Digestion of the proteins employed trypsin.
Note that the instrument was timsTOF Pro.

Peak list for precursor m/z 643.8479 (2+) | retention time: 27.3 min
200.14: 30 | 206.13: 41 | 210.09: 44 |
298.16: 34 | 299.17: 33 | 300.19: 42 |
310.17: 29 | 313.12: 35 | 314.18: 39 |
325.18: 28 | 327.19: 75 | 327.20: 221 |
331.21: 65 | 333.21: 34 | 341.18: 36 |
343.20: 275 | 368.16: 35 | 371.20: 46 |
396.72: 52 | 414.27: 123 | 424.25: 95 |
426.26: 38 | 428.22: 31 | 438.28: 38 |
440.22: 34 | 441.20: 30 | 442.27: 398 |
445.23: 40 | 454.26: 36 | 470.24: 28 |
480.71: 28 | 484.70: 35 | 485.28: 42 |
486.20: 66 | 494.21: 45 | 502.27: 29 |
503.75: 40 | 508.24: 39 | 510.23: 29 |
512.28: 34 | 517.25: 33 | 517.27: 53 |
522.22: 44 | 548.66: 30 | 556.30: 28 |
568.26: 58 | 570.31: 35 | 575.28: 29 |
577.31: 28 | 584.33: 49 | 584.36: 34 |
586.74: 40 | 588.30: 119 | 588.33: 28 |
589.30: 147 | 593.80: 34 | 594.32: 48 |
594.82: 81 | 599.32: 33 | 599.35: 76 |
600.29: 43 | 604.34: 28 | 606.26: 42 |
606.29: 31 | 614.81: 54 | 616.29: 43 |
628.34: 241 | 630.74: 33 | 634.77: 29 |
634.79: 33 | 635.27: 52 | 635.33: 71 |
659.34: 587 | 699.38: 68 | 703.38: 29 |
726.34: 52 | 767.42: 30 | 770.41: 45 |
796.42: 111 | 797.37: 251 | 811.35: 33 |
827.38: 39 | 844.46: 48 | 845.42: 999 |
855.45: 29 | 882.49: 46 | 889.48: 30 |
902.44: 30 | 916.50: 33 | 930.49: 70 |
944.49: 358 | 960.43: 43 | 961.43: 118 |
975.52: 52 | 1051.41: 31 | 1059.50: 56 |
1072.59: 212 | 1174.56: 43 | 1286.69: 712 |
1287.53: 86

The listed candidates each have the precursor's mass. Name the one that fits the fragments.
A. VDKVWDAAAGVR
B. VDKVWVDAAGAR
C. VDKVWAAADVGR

Candidate C. The matched b and y ions number 9 for A, 8 for B and 13 for C.

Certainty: 99%
Peaks accounted for:
314.18,y3-NH3
325.18,b3-H2O
331.21,y3
341.18,b6-H2O^2
343.20,b3
414.27,a4
424.25,b4-H2O
428.22,y4-H2O
442.27,b4
470.24,b9-NH3^2
517.27,y5
588.30,y6
594.32,y11^2
628.34,b5
635.33,parent-NH3^2
659.34,y7
699.38,b6
770.41,b7
845.42,y8
944.49,y9
1072.59,y10
1286.69,parent
Another precursor seems to contribute: LNVYASAEYEK [z=2] - b3 327.20, y4 568.26, y7 797.37, y8 960.43, y9 1059.50